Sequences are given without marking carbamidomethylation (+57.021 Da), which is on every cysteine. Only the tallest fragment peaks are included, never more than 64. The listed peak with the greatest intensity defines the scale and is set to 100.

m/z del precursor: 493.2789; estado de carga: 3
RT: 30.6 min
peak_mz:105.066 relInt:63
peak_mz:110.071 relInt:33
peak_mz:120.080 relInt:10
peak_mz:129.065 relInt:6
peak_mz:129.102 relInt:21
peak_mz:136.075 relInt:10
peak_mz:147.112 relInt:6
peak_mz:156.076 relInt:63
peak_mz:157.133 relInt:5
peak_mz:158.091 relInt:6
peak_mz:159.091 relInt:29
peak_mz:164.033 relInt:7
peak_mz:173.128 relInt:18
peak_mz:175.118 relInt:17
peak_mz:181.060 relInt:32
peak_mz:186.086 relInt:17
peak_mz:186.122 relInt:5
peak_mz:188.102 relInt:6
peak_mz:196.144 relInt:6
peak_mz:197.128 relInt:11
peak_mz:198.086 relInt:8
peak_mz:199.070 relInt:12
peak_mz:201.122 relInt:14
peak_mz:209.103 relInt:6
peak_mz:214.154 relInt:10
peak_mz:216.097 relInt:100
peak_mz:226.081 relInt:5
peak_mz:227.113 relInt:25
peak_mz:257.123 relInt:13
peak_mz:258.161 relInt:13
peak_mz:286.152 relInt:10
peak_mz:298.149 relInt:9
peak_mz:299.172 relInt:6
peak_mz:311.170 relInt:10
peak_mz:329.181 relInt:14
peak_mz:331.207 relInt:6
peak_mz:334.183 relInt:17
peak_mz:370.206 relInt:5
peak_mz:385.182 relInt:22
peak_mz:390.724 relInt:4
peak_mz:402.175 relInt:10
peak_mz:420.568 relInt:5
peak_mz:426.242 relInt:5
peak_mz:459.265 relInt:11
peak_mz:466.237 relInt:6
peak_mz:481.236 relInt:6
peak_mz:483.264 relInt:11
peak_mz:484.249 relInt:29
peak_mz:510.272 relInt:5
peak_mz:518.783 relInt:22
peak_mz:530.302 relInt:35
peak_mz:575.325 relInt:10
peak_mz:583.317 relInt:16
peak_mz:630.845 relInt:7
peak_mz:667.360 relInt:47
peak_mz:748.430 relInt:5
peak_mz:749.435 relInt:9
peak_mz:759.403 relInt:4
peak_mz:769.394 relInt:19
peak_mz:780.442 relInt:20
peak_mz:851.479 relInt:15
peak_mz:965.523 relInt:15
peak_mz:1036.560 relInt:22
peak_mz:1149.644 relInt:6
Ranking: {"ISQIANALHAQGVR": 0.99}
Theoretical neutral mass: 1476.8161 Da | Mass error: -0.8 ppm | Species: Phaeodactylum tricornutum | Observed mass: 1476.815 Da
Annotated peaks:
* 175.118 = y1
* 331.207 = y3
* 459.265 = y4
* 530.302 = y5
* 667.360 = y6
* 334.183 = y6 2+
* 780.442 = y7
* 390.724 = y7 2+
* 851.479 = y8
* 426.242 = y8 2+
* 965.523 = y9
* 483.264 = y9 2+
* 1036.560 = y10
* 518.783 = y10 2+
* 1149.644 = y11
* 575.325 = y11 2+
* 201.122 = b2
* 329.181 = b3
* 158.091 = y1-NH3
* 510.272 = y10-NH3 2+
* 630.845 = y12-NH3 2+
* 311.170 = b3-H2O
* 173.128 = a2
* 257.123 = int(ANA)
* 299.172 = int(IAN)
* 370.206 = int(IANA)
* 110.071 = imm(H)

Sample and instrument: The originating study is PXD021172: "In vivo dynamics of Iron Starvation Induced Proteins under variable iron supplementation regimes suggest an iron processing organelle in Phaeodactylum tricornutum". The biological material was derived from Phaeodactylum tricornutum. The sample: material: cells. enzyme=trypsin. Instrument | Q Exactive Plus.